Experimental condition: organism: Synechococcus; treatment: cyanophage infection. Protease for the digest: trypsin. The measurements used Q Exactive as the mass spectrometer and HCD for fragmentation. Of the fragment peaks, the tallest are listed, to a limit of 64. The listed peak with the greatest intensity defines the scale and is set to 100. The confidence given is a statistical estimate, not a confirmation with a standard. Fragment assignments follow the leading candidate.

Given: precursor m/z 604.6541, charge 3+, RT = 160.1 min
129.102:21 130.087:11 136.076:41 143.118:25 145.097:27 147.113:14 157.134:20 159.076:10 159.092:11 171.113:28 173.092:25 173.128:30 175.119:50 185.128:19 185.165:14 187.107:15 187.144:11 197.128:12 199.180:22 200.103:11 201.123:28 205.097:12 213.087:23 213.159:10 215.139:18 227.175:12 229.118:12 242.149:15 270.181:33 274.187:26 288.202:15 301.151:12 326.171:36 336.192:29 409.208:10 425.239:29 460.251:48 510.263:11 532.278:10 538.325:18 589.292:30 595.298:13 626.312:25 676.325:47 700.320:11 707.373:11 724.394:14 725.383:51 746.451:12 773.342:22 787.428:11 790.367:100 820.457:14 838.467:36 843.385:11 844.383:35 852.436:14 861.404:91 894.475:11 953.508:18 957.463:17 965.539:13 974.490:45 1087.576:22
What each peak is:
145.10  a2
157.13  internal LA-CO
173.09  b2
175.12  y1
185.13  internal LA
185.17  internal IV-CO
199.18  internal LL-CO
200.10  internal AQ
201.12  internal DI-CO
213.09  internal PD
213.16  internal IV
227.18  internal LL
229.12  internal DI
274.19  y2
301.15  b3
326.17  internal PDI
425.24  internal PDIV
460.25  y4
538.33  internal PDIVL
589.29  y5
626.31  b6
676.33  y6
707.37  b7-H2O
725.38  b7
773.34  y7-NH3
790.37  y7
820.46  b8-H2O
838.47  b8
844.38  y8-NH3
861.40  y8
957.46  y9-NH3
974.49  y9
1087.58  y10
First choice: TAQPDIVLLANSEGEVR, probability 0.99
Calculated monoisotopic mass: 1810.9425 Da
Explained intensity: 66%
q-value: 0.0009
Observed mass: 1810.940 Da